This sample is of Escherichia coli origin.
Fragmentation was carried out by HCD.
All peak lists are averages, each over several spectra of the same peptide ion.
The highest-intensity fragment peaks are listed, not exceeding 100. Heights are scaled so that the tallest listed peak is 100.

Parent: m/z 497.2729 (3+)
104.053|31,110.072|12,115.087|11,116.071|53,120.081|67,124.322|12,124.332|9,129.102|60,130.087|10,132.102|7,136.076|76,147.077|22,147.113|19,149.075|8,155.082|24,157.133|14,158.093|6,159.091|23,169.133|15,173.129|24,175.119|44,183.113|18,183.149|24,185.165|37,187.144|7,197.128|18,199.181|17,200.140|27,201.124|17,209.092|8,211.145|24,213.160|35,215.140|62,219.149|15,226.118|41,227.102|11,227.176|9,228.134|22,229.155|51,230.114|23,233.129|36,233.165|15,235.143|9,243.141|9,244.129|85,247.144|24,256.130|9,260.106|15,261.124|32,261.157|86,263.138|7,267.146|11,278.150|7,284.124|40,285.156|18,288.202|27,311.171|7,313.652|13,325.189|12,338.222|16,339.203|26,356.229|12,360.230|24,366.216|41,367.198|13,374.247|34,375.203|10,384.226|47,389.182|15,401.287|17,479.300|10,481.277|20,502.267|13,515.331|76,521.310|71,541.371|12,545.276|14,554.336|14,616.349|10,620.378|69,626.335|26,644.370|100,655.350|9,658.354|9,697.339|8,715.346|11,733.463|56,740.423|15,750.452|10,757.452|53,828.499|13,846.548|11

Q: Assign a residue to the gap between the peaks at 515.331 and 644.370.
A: Difference 129.039, in line with glutamate (E) (residue mass 129.043).

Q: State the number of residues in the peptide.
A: A total of 13 residues.

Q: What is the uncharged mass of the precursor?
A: 1488.797 Da, calculated as (m/z − 1.00728) × 3.

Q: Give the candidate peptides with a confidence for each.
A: MQSLTTALENLLR, high, 99%

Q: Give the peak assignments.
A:
Imm-M	104.053
y1-NH3	158.093
y1	175.119
b2	260.106
y2	288.202
y3	401.287
y4	515.331
y5	644.370
b7-H2O	715.346
y6-NH3	740.423
y6	757.452
y7	828.499

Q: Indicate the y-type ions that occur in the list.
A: y1, y2, y3, y4, y5, y6 and y7.

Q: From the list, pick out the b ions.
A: b2.

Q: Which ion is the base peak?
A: The m/z 644.370 peak is y5, meaning the last 5 residues (ENLLR), charge 1+.

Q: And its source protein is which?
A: Isochorismate synthase MenF (menF, P38051), residues 1 to 13.